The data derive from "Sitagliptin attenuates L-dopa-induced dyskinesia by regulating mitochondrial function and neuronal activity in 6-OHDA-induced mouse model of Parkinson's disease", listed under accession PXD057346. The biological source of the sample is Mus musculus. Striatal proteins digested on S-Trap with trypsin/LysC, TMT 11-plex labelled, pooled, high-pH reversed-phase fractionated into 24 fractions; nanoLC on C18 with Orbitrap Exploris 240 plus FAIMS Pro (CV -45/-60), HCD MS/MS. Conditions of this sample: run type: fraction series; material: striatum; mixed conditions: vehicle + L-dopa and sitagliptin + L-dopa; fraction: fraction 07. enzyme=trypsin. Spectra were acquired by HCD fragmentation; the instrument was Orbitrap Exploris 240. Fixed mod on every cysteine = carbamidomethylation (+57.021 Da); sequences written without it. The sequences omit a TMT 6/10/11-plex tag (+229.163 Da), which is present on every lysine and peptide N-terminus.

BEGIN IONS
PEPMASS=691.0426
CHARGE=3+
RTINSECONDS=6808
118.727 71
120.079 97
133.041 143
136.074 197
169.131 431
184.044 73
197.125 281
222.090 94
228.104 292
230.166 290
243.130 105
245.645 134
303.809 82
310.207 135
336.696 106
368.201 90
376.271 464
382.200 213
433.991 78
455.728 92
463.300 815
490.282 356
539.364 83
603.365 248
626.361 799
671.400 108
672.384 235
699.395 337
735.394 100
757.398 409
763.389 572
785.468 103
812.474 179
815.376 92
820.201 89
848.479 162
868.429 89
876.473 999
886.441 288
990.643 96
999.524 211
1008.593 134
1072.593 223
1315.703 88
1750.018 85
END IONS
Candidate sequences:
  LM[Oxidation]LCLPVLEMYSK, almost certain
Modified residues: oxidation on M2; Calculated mass: 2070.1333 Da; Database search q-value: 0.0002; Species: Mus musculus; Measured neutral mass: 2070.106 Da; Order not shown by the fragments: L1-M2, P6-V7
What each peak is:
376.271 → y1 +K
463.300 → y2 +S
626.361 → y3 +Y
757.398 → y4 +M
886.441 → y5 +E
999.524 → y6 +L
490.282 → b2 +LM[Oxidation]
603.365 → b3 +L
763.389 → b4 +C
876.473 → b5 +L
1072.593 → b7 +PV
868.429 → y5-18
539.364 → b3-64
699.395 → b4-64
812.474 → b5-64
1008.593 → b7-64
735.394 → a4
848.479 → a5
169.131 → int PV-28
197.125 → int PV
243.130 → int LE
310.207 → int LPV
133.041 → imm(C(cam))
136.074 → imm(Y)
230.166 → tag ion